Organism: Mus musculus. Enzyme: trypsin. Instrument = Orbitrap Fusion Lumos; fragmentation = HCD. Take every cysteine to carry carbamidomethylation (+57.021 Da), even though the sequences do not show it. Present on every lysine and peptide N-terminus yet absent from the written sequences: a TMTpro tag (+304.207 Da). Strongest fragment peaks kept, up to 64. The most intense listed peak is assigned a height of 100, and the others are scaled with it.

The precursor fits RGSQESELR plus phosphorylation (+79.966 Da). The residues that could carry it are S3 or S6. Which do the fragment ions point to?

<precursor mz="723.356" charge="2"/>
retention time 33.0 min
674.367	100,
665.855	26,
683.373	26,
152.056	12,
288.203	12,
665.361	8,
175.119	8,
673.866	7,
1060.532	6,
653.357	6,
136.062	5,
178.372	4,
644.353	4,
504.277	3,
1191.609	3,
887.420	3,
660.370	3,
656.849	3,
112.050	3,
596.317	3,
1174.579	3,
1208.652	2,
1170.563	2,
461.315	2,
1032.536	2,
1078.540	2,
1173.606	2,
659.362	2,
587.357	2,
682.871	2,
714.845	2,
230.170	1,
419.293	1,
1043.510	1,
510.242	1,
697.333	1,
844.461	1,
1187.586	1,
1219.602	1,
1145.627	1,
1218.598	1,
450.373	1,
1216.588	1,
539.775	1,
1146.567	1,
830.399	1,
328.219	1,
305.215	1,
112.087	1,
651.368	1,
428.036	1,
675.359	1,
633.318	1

S3 fits y4 at 504.277 and y5 at 633.318; the alternative, S6, fails to. The site of modification is S3; the peptide is RGS[Phospho]QESELR.

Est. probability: 99%
Fragment annotation: {"imm. R-NH3": 112.087, "y1": 175.119, "y2": 288.203, "cleaved tag": 305.215, "b1": 461.315, "y4": 504.277, "b3-H3PO4": 587.357, "y5": 633.318, "precursor-H3PO4^2": 674.367, "precursor-NH3^2": 714.845, "y7-H3PO4": 830.399, "b5-H3PO4": 844.461, "y8-H3PO4": 887.420, "b7-H3PO4": 1060.532, "b8-H3PO4": 1173.606}